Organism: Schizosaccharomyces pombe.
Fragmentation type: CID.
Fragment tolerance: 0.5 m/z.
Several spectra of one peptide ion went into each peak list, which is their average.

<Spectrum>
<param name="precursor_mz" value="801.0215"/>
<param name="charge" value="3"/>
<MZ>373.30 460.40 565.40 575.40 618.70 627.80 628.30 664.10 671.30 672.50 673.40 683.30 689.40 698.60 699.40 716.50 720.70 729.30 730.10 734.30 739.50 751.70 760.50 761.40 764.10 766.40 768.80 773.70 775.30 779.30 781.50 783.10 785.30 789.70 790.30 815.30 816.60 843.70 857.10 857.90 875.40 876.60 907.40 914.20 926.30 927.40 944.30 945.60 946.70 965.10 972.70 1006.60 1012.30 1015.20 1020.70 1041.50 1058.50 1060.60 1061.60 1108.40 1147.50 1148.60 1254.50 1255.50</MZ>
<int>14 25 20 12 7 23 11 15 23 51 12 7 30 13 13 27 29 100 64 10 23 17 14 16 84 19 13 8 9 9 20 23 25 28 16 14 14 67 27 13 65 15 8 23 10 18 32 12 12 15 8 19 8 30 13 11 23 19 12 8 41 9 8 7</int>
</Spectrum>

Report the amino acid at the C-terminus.
R (arginine).

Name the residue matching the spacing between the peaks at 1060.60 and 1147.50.
The spacing of 86.90 matches serine (S), whose residue mass is 87.03.

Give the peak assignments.
y3 at 373.30 | y4 at 460.40 | y5 at 575.40 | b11-H2O^2+ at 618.70 | b11^2+ at 627.80 | b12^2+ or y6-H2O at 671.30 | y13^2+ at 672.50 | y6 at 689.40 | b6 at 716.50 | y14^2+ at 729.30 | y7 at 760.50 | b14^2+ at 764.10 | b7 at 815.30 | y16^2+ at 843.70 | b16^2+ at 857.10 | y8 at 875.40 | y8 M+1 at 876.60 | y17^2+ at 907.40 | b17^2+ at 914.20 | b8-NH3 at 927.40 | b8 at 944.30 | b19^2+ at 1015.20 | b9-NH3 at 1041.50 | b9 at 1058.50 | y10 at 1060.60 | y10 M+1 at 1061.60 | y11 at 1147.50 | y11 M+1 at 1148.60 | b11 at 1254.50 | b11 M+1 at 1255.50

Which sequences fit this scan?
TENENQVENPVSNADANDSPTR
How sure: 99%

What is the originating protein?
DSC E3 ubiquitin ligase complex subunit 2 (dsc2, Q9UTK7), residues 246 to 267.

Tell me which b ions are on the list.
b6, b7, b8, b9, b11, b14, b16, b17 and b19.

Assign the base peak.
Peak m/z 729.30 -> y14^2+: the last 14 residues (NPVSNADANDSPTR), charge 2+.